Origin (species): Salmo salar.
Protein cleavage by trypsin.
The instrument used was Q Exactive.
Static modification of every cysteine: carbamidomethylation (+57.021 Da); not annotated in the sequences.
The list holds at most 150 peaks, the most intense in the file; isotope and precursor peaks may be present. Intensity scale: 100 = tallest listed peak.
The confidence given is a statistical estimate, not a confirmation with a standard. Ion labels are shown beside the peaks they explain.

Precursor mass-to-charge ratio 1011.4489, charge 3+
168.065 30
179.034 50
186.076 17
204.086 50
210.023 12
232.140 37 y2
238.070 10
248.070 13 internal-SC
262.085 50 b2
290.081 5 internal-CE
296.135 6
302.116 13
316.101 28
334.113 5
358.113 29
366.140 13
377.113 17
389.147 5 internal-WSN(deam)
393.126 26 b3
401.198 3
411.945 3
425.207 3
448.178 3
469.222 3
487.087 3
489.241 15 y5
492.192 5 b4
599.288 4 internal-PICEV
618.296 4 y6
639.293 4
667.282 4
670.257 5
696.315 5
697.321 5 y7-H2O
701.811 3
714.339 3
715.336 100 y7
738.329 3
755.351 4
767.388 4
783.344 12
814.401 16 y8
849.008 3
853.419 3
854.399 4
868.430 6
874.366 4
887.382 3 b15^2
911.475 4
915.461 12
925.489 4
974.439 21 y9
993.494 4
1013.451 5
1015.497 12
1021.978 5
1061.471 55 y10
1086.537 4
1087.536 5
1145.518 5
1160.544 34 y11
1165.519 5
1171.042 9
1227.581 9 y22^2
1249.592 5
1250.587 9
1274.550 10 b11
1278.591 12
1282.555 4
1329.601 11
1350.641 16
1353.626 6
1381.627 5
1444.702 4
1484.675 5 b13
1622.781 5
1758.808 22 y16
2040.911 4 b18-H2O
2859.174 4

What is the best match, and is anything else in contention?
TCMVSGWSN(deam)HLPICEVVSCVPEAADGR (prob. 0.90)

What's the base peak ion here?
mz=715.336; ion=y7; description=the last 7 residues (PEAADGR), charge 1+

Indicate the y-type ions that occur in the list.
y2, y5, y6, y7, y8, y9, y10, y11, y16 and y22.

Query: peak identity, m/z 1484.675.
What appears at m/z 1484.675 is b13, namely the first 13 residues (TCMVSGWSNHLPI), charge 1+.

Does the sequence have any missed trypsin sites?
There are none.